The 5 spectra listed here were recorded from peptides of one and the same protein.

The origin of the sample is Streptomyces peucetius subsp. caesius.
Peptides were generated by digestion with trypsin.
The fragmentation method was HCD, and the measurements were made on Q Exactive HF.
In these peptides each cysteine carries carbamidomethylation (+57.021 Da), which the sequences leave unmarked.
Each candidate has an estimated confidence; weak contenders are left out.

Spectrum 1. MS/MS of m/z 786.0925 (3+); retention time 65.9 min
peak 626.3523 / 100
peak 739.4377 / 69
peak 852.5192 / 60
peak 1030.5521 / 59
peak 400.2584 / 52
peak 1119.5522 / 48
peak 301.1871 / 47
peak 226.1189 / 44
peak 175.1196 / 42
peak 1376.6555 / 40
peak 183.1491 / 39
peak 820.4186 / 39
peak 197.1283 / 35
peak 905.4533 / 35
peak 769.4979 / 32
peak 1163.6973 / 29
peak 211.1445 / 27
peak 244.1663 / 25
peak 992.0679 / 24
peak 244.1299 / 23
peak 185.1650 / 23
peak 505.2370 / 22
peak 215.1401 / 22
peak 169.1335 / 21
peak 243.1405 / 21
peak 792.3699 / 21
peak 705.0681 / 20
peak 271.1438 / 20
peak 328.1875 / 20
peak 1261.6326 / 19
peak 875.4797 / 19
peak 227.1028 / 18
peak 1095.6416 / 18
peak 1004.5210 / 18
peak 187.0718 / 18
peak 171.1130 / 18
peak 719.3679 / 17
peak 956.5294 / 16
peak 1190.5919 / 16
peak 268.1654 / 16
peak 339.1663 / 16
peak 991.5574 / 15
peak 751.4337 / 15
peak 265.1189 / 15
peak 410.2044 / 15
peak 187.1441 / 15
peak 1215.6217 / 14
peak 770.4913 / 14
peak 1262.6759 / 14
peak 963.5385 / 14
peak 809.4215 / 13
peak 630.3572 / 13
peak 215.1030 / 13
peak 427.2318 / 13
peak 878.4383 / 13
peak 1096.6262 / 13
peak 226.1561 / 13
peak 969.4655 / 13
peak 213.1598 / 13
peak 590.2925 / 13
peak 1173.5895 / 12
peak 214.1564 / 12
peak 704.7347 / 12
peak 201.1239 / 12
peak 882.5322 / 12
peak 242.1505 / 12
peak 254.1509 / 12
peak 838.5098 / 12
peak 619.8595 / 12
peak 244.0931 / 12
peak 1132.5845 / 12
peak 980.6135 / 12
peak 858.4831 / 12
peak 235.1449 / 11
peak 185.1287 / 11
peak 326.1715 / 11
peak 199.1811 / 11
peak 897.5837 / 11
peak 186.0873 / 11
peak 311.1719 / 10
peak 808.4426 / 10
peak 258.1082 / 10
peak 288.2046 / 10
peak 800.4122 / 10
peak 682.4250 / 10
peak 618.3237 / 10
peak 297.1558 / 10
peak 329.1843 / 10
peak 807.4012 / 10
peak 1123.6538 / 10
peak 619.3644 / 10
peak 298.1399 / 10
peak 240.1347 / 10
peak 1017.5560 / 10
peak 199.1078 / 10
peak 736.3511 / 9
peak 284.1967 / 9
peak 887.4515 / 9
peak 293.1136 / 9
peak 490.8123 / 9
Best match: EDMRFILVDAADKILPEVGPK
Reliability: 0.99
Annotated peaks: {"226.16": "y2-H2O", "244.17": "y2", "254.15": "internal VGP", "258.11": "internal DAA", "301.19": "y3", "326.17": "internal PEV", "328.19": "internal LVD", "400.26": "y4", "490.81": "y9^2", "619.36": "y12^2", "626.35": "y6", "704.73": "y19^3", "705.07": "y19^3 iso1", "739.44": "y7", "792.37": "b6", "800.41": "b14-H2O^2", "809.42": "b14^2", "852.52": "y8", "887.45": "b7-H2O", "905.45": "b7", "980.61": "y9", "1004.52": "b8", "1095.64": "y10", "1119.55": "b9", "1190.59": "b10", "1261.63": "b11", "1376.66": "b12"}

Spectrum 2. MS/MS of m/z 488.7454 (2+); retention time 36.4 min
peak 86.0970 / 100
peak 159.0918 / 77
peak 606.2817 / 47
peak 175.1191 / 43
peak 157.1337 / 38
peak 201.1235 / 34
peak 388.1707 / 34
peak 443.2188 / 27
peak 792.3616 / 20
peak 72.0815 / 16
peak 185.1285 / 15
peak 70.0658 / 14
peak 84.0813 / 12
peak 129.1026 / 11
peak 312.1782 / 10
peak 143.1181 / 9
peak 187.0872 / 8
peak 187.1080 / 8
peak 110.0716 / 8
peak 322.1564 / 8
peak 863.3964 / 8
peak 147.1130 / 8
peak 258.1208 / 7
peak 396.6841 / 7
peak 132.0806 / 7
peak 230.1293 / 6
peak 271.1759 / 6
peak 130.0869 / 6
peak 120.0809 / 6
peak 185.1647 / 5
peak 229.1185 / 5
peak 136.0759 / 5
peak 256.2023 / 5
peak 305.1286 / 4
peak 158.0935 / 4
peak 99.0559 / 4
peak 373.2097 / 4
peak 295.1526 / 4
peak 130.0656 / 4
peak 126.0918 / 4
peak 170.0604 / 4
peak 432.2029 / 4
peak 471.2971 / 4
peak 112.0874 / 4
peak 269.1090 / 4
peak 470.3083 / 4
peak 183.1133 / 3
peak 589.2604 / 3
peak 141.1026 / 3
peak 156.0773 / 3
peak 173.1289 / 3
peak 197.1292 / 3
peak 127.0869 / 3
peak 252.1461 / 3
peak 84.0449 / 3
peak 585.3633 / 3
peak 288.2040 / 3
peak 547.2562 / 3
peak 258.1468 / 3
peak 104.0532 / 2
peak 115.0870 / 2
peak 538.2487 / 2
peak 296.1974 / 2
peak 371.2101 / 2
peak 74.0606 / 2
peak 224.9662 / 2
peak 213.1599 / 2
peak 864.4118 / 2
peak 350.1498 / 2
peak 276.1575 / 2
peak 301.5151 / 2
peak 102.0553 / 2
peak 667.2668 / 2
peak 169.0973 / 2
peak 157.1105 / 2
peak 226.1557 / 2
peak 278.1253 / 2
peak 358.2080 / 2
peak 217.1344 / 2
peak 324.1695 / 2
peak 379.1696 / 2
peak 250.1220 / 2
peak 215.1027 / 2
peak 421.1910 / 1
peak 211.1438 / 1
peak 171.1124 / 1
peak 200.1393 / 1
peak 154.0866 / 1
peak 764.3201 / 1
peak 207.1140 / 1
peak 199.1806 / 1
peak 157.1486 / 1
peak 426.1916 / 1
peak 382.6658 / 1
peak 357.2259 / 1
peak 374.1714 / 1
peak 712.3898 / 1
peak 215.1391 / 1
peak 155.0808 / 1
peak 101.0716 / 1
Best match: LAWYMHR
Reliability: 0.99
Annotated peaks: {"86.10": "Imm-L/I", "104.05": "Imm-M", "110.07": "Imm-H", "112.09": "Imm-R-NH3", "136.08": "Imm-Y", "157.13": "a2", "158.09": "y1-NH3", "159.09": "Imm-W", "175.12": "y1", "185.13": "b2", "269.11": "internal MH", "295.15": "y2-NH3", "312.18": "y2", "322.16": "internal WY-CO", "350.15": "internal WY", "371.21": "b3", "388.17": "y5-NH3^2", "396.68": "y5^2", "426.19": "y3-NH3", "432.20": "y6^2", "443.22": "y3", "589.26": "y4-NH3", "606.28": "y4", "792.36": "y5", "863.40": "y6"}

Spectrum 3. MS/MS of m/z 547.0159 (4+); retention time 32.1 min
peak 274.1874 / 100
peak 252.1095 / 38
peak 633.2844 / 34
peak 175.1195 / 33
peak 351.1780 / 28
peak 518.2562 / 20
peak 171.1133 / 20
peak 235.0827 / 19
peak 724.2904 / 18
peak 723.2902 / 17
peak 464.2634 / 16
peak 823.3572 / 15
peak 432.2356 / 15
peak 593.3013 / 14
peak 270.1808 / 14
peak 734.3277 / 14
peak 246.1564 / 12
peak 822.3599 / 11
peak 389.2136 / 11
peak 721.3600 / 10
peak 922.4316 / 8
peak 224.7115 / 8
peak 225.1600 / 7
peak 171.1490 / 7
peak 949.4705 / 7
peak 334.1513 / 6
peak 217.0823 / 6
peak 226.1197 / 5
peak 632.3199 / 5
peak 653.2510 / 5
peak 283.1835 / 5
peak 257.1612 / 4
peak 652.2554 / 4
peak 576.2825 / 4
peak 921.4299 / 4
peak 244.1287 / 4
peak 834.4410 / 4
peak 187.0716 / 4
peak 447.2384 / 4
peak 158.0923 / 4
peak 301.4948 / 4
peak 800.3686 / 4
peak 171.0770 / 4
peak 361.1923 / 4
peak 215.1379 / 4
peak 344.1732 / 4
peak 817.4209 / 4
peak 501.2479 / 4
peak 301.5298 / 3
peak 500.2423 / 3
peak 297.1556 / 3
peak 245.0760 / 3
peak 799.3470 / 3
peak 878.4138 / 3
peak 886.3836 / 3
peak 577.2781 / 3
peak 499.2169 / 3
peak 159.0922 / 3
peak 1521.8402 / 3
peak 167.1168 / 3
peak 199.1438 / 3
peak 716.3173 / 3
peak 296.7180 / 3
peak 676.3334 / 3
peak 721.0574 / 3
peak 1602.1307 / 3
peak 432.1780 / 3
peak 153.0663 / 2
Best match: NHVLEQLDKADSTTDEDVR
Reliability: 0.99
Annotated peaks: {"158.09": "y1-NH3", "175.12": "y1", "187.07": "internal AD", "217.08": "internal TD", "235.08": "b2-NH3", "244.13": "internal DK", "245.08": "internal DE", "252.11": "b2", "257.16": "y2-NH3", "274.19": "y2", "297.16": "b5^2", "334.15": "b3-NH3", "351.18": "b3", "389.21": "y3", "447.24": "b4-NH3", "464.26": "b4", "500.24": "y4-H2O", "518.26": "y4", "576.28": "b5-NH3", "593.30": "b5", "632.32": "b11^2", "633.28": "y5", "716.32": "y6-H2O", "721.36": "b6", "734.33": "y6", "817.42": "b7-NH3", "834.44": "b7", "949.47": "b8"}

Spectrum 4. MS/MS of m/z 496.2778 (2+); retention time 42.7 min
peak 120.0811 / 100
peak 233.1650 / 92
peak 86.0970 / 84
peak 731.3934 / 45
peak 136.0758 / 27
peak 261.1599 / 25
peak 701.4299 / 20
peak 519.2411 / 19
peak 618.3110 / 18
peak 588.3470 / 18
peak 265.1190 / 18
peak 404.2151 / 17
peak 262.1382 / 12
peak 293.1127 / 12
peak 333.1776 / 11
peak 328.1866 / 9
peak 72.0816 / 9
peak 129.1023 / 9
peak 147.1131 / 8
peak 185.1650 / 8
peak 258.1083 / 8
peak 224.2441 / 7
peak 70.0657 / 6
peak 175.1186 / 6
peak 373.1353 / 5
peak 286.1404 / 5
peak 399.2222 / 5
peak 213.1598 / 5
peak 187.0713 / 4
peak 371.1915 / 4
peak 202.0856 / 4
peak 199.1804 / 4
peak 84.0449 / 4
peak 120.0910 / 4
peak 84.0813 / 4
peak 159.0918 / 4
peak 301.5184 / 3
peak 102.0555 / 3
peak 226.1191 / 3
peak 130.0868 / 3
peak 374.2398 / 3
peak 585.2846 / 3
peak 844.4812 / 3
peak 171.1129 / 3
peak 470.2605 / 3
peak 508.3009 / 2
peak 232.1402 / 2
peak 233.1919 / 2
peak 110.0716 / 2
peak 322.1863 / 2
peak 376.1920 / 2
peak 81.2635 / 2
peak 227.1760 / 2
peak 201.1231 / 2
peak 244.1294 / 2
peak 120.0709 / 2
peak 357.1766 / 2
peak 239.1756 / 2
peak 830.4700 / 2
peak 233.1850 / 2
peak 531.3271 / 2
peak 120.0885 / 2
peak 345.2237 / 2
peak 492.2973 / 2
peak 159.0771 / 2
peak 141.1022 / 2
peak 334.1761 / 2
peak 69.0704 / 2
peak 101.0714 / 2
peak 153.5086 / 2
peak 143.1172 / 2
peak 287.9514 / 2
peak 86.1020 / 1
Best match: FILVDAADK
Reliability: 0.99
Annotated peaks: {"72.08": "Imm-V", "84.08": "Imm-K-NH3", "86.10": "Imm-L/I", "120.08": "Imm-F", "129.10": "y1-H2O", "130.09": "y1-NH3", "147.11": "y1", "159.08": "internal DA-CO", "185.17": "internal LV-CO", "187.07": "internal DA", "199.18": "internal IL-CO", "213.16": "internal LV", "227.18": "internal IL", "233.17": "a2", "244.13": "y2-H2O", "258.11": "internal DAA", "261.16": "b2", "262.14": "y2", "286.14": "internal VDA", "328.19": "internal LVD", "333.18": "y3", "357.18": "internal VDAA", "373.14": "internal DAAD", "374.24": "b3", "399.22": "internal LVDA", "404.22": "y4", "519.24": "y5", "588.35": "b5", "618.31": "y6", "731.39": "y7", "844.48": "y8"}

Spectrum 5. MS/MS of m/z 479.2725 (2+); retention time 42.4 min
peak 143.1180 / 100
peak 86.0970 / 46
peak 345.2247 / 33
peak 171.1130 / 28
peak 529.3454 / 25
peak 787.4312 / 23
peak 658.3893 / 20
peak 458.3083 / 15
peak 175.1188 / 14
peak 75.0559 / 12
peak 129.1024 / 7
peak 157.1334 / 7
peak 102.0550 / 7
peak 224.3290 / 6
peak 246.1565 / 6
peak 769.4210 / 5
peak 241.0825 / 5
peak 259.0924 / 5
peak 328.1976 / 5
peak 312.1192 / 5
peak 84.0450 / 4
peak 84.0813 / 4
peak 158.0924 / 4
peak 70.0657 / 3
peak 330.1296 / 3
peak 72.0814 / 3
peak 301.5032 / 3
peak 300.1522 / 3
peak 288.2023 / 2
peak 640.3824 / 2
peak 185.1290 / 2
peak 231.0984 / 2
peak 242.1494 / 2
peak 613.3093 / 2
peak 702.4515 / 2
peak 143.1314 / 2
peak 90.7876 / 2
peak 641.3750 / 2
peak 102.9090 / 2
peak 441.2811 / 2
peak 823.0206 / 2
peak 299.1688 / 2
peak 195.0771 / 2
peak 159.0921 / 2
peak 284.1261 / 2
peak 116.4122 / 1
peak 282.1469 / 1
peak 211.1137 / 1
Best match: GIEEAIGLR
Reliability: 0.99
Annotated peaks: {"84.05": "Imm-E-H2O", "86.10": "Imm-L/I", "102.06": "Imm-E", "143.12": "a2", "157.13": "internal AI-CO", "158.09": "y1-NH3", "171.11": "b2", "175.12": "y1", "185.13": "internal AI", "231.10": "internal EE-CO", "241.08": "internal EE-H2O", "242.15": "internal AIG", "259.09": "internal EE", "282.15": "b3-H2O", "288.20": "y2", "300.15": "b3", "312.12": "internal EEA-H2O", "328.20": "y3-NH3", "330.13": "internal EEA", "345.22": "y3", "441.28": "y4-NH3", "458.31": "y4", "529.35": "y5", "640.38": "y6-H2O", "658.39": "y6", "769.42": "y7-H2O", "787.43": "y7"}

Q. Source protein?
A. NAD(P)/FAD-dependent oxidoreductase (OGH68_14210, A0ABY6I8F8).

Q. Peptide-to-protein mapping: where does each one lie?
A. GIEEAIGLR (134-142), NHVLEQLDKADSTTDEDVR (143-161), EDMRFILVDAADKILPEVGPK (200-220), FILVDAADK (204-212), LAWYMHR (389-395).

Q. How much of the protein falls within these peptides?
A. 12%, that is 56 of 459 residues.